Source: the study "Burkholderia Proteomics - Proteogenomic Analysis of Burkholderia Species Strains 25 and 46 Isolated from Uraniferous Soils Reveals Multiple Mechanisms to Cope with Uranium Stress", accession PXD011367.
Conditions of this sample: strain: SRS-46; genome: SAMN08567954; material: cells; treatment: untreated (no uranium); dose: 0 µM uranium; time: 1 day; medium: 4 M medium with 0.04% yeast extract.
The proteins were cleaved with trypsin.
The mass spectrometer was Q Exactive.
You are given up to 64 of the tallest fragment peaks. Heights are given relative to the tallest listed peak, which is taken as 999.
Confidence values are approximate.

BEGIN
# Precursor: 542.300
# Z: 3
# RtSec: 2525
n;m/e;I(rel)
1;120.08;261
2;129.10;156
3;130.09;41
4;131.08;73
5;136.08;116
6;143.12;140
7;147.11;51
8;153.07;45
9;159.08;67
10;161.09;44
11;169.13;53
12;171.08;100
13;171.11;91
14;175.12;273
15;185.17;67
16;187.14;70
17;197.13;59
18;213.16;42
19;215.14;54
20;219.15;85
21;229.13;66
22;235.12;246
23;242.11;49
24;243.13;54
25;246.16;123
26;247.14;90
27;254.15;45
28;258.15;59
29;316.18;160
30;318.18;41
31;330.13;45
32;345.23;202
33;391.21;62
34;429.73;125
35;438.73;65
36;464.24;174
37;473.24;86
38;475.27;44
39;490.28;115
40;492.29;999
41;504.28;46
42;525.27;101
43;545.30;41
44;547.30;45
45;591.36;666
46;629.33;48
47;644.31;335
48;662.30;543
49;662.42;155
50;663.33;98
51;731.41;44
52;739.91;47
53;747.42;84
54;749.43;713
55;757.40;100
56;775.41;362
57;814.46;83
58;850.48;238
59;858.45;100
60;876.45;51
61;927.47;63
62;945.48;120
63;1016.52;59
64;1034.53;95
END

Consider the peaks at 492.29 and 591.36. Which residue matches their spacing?
The match is valine (V): gap 99.07, residue mass 99.07.

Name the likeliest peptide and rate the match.
HPVGVGDLTSAVFVAR, firm

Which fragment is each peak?
immonium F = 120.08, internal-SA-CO = 131.08, internal-AV-CO = 143.12, internal-SA = 159.08, internal-PV-CO = 169.13, internal-AV = 171.11, y1 = 175.12, internal-LT-CO = 187.14, internal-PV = 197.13, internal-LT = 215.14, internal-VF-CO = 219.15, y2-NH3 = 229.13, b2 = 235.12, y2 = 246.16, internal-VF = 247.14, internal-PVG = 254.15, internal-SAV = 258.15, b3-H2O = 316.18, internal-AVF = 318.18, y3 = 345.23, b4 = 391.21, b9-H2O(2+) = 429.73, b9(2+) = 438.73, b10-H2O(2+) = 473.24, y4-NH3 = 475.27, b5 = 490.28, y4 = 492.29, internal-PVGVGD = 525.27, b6 = 547.30, y5 = 591.36, b7-H2O = 644.31, a8 = 747.42, y7 = 749.43, b8-H2O = 757.40, b8 = 775.41, y8 = 850.48, b9-H2O = 858.45, b9 = 876.45, b10-H2O = 945.48, b11-H2O = 1016.52, b11 = 1034.53

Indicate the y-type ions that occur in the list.
y1, y2, y3, y4, y5, y7 and y8.

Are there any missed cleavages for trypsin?
Zero.

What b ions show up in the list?
b2, b4, b5, b6, b8, b9 and b11.

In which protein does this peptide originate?
Pyridoxal kinase PdxY (pdxY, A0A2S8IVW6, Burkholderia cepacia), residues 215 to 230; it is shared, with other genes numbering 1.